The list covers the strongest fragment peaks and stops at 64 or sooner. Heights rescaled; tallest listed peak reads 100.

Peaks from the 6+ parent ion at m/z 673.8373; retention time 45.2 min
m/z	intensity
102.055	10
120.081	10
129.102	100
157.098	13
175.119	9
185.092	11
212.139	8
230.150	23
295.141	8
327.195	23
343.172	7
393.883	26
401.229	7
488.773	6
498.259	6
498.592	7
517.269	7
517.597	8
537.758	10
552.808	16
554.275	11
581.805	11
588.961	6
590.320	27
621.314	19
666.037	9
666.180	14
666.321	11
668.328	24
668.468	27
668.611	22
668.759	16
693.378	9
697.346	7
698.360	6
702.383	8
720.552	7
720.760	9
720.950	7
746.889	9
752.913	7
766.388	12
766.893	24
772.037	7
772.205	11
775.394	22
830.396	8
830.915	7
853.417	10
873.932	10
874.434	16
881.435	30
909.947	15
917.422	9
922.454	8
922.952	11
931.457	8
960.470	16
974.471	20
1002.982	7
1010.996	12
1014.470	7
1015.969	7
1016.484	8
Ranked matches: {"PFRPRPPQQPTTEGGDGETKPSQGPTDGSRPEPQRPR": 0.90}
Mods: none
Precursor mass error: -1.3 ppm
Explained intensity: 54%
Bonds covered: 16 of 36
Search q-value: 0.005
Organism: Mus musculus
Fragment annotation: 175.119 -> y1; 327.195 -> y5++; 590.320 -> y10++; 393.883 -> y10+++; 698.360 -> y12++; 746.889 -> y13++; 498.259 -> y13+++; 775.394 -> y14++; 517.269 -> y14+++; 588.961 -> y16+++; 931.457 -> y17++; 621.314 -> y17+++; 401.229 -> b3; 488.773 -> b8++; 552.808 -> b9++; 702.383 -> b12++; 766.893 -> b13++; 881.435 -> b16++; 909.947 -> b17++; 974.471 -> b18++; 581.805 -> y10-NH3++; 766.388 -> y14-H2O++; 830.915 -> y15-NH3++; 873.932 -> y16-H2O++; 874.434 -> y16-NH3++; 922.454 -> y17-H2O++; 922.952 -> y17-NH3++; 693.378 -> b12-H2O++; 1016.484 -> b19-NH3++; 157.098 -> int. PS-CO; 185.092 -> int. PS; 212.139 -> int. TK-H2O; 230.150 -> int. TK; 102.055 -> Imm-E; 120.081 -> Imm-F; 498.592 -> y13+++ isotope

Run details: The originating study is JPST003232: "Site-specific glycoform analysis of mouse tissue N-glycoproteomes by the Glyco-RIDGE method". Material from Mus musculus was analysed. Proteolysis was carried out with trypsin. The instrument used was LTQ Orbitrap Velos.